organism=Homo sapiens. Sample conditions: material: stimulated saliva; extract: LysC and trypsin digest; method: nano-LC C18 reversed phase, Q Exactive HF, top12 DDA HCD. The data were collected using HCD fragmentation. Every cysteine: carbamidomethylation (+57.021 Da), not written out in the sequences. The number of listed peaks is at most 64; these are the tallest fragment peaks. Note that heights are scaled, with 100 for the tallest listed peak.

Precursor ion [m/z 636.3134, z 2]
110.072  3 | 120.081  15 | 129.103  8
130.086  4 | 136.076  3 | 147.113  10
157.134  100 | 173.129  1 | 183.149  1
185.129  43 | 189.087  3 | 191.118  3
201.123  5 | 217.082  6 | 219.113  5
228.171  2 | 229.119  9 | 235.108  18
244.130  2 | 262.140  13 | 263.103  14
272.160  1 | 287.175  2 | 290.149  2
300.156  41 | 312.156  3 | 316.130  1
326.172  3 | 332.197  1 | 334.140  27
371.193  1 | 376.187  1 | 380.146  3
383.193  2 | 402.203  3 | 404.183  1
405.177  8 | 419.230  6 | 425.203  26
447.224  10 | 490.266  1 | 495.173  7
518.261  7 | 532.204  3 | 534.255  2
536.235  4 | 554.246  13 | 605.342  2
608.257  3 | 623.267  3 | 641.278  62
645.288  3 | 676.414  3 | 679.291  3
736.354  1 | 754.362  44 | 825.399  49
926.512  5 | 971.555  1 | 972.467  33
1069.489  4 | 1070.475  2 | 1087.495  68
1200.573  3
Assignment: ALDFAISEYN[Deamidated]K
Estimated confidence: 0.99
Mods: deamidation on N10
Monoisotopic mass: 1270.6081 Da
Error: +3.2 ppm
Bonds covered: 10 of 10
Protein: Cystatin-D (CST5, P28325)
Protein's organism: Homo sapiens
Neutral mass: 1270.612 Da
Order not fixed by the main ion series: none
Fragment ions: 120.081 -> Imm-F | 129.103 -> y1-H2O | 130.086 -> y1-NH3 | 136.076 -> Imm-Y | 147.113 -> y1 | 157.134 -> a2 | 173.129 -> internal-IS-CO | 185.129 -> b2 | 189.087 -> internal-SE-CO | 191.118 -> internal-FA-CO | 201.123 -> internal-IS | 217.082 -> internal-SE | 219.113 -> internal-FA | 229.119 -> internal-LD | 235.108 -> internal-DF-CO | 244.130 -> y2-H2O | 262.140 -> y2 | 263.103 -> internal-DF | 272.160 -> a3 | 300.156 -> b3 | 332.197 -> internal-FAI | 334.140 -> internal-DFA | 376.187 -> internal-LDF | 380.146 -> internal-SEY | 419.230 -> a4 | 425.203 -> y3 | 447.224 -> b4 | 490.266 -> a5 | 495.173 -> internal-SEYN[Deamidated] | 518.261 -> b5 | 536.235 -> y4-H2O | 554.246 -> y4 | 623.267 -> y5-H2O | 641.278 -> y5 | 736.354 -> y6-H2O | 754.362 -> y6 | 825.399 -> y7 | 972.467 -> y8 | 1069.489 -> y9-H2O | 1070.475 -> y9-NH3 | 1087.495 -> y9 | 1200.573 -> y10